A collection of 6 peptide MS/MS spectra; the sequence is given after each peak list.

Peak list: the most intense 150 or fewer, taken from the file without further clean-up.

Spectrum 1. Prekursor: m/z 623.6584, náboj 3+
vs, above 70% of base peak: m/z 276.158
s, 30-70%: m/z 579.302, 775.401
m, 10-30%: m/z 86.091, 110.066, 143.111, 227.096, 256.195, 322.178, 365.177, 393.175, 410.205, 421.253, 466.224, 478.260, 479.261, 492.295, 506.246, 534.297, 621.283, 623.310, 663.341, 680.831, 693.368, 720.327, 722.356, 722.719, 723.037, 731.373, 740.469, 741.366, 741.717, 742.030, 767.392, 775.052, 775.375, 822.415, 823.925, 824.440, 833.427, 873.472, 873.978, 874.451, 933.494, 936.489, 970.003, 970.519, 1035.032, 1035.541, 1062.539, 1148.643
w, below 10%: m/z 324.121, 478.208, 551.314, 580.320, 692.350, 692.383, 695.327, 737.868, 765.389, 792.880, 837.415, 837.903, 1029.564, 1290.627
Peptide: IVDLQHTEVPDAYRGR
Chance of being right: 85%
Intensity explained: 17%
Precursor neutral mass: 1867.953 Da
Peak assignments: y4++ at 276.158, b9+ at 1035.541, y8+ at 933.494, y9+ at 1062.539, b13++ at 741.366, b8+ at 936.489, y4+ at 551.314

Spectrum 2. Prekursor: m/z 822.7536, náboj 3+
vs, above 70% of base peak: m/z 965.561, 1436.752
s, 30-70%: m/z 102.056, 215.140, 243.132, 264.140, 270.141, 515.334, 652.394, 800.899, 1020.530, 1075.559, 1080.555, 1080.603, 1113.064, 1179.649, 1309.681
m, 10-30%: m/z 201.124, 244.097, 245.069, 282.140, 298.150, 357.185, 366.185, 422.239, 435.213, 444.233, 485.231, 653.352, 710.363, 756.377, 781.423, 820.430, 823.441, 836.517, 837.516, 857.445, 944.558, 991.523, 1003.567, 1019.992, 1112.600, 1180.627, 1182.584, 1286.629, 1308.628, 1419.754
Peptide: LEGQGPATLYQEVDEAIHQLVR
Chance of being right: 90%
Intensity explained: 45%
Precursor neutral mass: 2465.239 Da
Peak assignments: y8+ at 965.561, y12+ at 1436.752, y9+ at 1080.603, y10+ at 1179.649, b2+ at 243.132, y5+ at 652.394, y4+ at 515.334, a2+ at 215.140, immonium E at 102.056, y19-NH3++ at 1075.559, y17++ at 991.523, y12-NH3++ at 710.363, b3-H2O+ at 282.140, y7+ at 836.517, b5+ at 485.231

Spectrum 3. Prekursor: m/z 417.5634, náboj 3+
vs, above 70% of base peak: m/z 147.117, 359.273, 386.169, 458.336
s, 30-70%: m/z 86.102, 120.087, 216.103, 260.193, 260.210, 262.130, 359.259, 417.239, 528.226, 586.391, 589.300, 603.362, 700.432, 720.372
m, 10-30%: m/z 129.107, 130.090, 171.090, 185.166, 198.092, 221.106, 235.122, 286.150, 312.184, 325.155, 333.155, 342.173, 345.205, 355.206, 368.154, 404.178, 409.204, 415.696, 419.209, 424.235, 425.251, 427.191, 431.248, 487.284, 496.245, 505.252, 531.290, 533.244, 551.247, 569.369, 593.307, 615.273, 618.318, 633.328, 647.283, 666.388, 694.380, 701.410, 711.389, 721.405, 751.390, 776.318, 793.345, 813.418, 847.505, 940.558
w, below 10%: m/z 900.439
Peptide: TNSTFNQVVLK
Chance of being right: 90%
Intensity explained: 27%
Precursor neutral mass: 1249.668 Da
Peak assignments: b4-H2O+ at 386.169, y4+ at 458.336, y3+ at 359.259, y5+ at 586.391, y2+ at 260.193, y6+ at 700.432, b7+ at 793.345, b5-H2O+ at 533.244, y5-NH3+ at 569.369, b4+ at 404.178, b6-H2O+ at 647.283, b5+ at 551.247, b7-NH3+ at 776.318, y7+ at 847.505

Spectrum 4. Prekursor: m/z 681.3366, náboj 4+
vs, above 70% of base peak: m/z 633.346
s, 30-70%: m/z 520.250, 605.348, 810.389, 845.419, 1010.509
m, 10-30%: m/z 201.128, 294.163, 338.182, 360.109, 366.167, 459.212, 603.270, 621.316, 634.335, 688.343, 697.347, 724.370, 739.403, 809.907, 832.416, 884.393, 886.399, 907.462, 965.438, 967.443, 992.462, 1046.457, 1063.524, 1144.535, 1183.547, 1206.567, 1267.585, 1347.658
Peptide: RFESIPDM[+15.9949]LELDHLTVSGDVTFGK
Chance of being right: 90%
Intensity explained: 42%
Precursor neutral mass: 2721.317 Da
Peak assignments: b5+ at 633.346, b4+ at 520.250, b7+ at 845.419, y8+ at 810.389, y10+ at 1010.509, y19+++ at 697.347, b8+ at 992.462, y13++ at 688.343, b11+ at 1347.658

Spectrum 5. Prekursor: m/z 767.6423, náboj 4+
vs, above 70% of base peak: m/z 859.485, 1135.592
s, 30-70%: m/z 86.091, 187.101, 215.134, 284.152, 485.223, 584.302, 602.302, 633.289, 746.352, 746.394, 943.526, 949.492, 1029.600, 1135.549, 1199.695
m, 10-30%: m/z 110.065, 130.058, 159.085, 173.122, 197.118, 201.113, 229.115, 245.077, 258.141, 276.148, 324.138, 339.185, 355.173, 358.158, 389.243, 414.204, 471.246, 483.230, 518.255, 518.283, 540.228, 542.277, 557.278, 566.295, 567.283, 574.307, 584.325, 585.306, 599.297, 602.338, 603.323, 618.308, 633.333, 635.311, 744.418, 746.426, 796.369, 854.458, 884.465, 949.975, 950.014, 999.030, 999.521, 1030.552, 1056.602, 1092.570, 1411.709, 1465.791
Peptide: VSLTSNPVSWVNNFGHEGLGLLLDELEK
Chance of being right: 90%
Intensity explained: 34%
Precursor neutral mass: 3066.540 Da
Peak assignments: y20++ at 1135.592, y7+ at 859.485, y17++ at 949.492, y6+ at 746.394, b6+ at 602.302, y9+ at 1029.600, y11+ at 1199.695, b6-H2O+ at 584.302, y3+ at 389.243, y4+ at 518.283, y13+ at 1465.791, y18++ at 999.030, y2-H2O+ at 258.141, int. LLDE at 471.246, y17+++ at 633.333

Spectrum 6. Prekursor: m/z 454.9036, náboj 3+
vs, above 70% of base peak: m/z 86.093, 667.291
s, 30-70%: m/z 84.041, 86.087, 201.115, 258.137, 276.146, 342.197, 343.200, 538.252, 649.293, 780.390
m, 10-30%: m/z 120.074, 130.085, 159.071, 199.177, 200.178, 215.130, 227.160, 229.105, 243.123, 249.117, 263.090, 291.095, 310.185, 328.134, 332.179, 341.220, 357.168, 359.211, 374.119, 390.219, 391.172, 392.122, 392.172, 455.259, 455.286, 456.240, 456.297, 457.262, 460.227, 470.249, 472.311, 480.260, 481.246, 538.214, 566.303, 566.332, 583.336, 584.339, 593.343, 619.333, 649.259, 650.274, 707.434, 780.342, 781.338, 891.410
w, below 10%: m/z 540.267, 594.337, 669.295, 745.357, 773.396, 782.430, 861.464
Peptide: ILDLQLEFDEK
Chance of being right: 90%
Intensity explained: 28%
Precursor neutral mass: 1361.689 Da
Peak assignments: y5+ at 667.291, b3+ at 342.197, y4+ at 538.252, y6+ at 780.390, y5-H2O+ at 649.293, b5+ at 583.336, y5-NH3+ at 650.274, y7-NH3+ at 891.410, a2+ at 199.177, y1-NH3+ at 130.085

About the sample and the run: Sample from Homo sapiens. The protease here was trypsin. Tandem mass spectra were obtained on TripleTOF 5600.